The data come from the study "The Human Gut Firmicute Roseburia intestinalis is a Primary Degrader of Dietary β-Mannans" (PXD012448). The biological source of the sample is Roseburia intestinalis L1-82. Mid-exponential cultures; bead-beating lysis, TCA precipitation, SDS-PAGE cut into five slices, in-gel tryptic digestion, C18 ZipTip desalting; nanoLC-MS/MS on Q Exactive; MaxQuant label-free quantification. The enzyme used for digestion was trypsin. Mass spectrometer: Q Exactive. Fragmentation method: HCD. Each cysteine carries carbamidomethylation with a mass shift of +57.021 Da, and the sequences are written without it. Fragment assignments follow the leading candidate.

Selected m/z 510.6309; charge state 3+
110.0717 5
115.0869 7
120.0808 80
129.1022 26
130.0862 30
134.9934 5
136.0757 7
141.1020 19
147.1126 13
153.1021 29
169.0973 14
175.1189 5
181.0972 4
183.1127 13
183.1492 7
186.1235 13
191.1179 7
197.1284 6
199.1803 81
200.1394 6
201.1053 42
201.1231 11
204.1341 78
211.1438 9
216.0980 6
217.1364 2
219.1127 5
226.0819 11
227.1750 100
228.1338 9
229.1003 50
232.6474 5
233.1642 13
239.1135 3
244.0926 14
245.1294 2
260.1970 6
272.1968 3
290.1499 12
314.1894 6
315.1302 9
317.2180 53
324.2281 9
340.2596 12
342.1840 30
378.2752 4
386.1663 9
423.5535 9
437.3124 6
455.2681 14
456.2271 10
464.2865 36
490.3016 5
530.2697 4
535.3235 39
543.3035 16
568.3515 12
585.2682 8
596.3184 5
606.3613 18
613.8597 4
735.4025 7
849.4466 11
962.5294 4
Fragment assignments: none made
Proposed peptides: unidentified
Observed mass: 1528.871 Da